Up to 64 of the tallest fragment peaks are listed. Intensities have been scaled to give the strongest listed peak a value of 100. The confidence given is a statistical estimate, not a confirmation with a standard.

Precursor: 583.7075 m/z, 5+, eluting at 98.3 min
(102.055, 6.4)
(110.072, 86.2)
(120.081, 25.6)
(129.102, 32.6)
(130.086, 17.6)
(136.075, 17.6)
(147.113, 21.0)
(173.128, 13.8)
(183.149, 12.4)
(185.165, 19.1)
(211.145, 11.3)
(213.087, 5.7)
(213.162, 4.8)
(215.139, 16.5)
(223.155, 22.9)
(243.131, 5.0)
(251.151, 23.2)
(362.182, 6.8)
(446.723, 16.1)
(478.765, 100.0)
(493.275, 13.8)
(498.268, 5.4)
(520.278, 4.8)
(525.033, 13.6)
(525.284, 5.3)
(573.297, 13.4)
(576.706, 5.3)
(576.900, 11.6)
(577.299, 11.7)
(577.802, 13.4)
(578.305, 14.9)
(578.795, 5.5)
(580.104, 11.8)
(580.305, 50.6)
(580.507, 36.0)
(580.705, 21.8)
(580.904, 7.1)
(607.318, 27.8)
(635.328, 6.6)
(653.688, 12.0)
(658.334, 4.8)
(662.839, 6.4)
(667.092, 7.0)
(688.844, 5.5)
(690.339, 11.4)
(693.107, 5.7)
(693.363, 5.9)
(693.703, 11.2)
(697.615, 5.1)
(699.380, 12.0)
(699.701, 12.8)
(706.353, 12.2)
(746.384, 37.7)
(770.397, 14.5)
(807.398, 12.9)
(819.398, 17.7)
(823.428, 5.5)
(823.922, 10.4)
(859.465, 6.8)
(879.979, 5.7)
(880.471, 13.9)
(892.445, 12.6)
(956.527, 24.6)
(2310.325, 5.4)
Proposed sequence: HLEINPDHSIIETLRQKAEADKNDK
Assignment confidence: 90%
Formula: C124H204N38O43
Calculated monoisotopic mass: 2913.4944 Da
Mass error: +2.3 ppm
Backbone bonds with an ion: 10 of 24
Protein's organism: Homo sapiens
Precursor neutral mass: 2913.501 Da
Residues whose order the peaks leave open: H1-L2, E3-I4, P6-D7, S9-I10, E12-A18, A20-D24
Peaks accounted for: 110.072 (H immonium), 580.305 (p-NH3^5), 580.507 (p-NH3^5 isotope), 129.102 (y1-H2O), 607.318 (b5), 251.151 (b2), 223.155 (a2), 580.705 (p-NH3^5 2nd isotope), 147.113 (y1), 819.398 (b7), 130.086 (y1-NH3), 493.275 (b4), 653.688 (y17+++), 699.380 (b18+++), 580.104 (p-H2O^5), 690.339 (y6), 580.904 (p-NH3^5 3rd isotope), 362.182 (b3-H2O), 635.328 (b11++), 102.055 (E immonium), 879.979 (y15++), 578.795 (b10++), 823.428 (y14++)

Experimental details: Sample: Homo sapiens. Sample details: method: Q Exactive, LC-MS/MS. Proteins were cut into peptides with trypsin. Note that fragmentation was by HCD.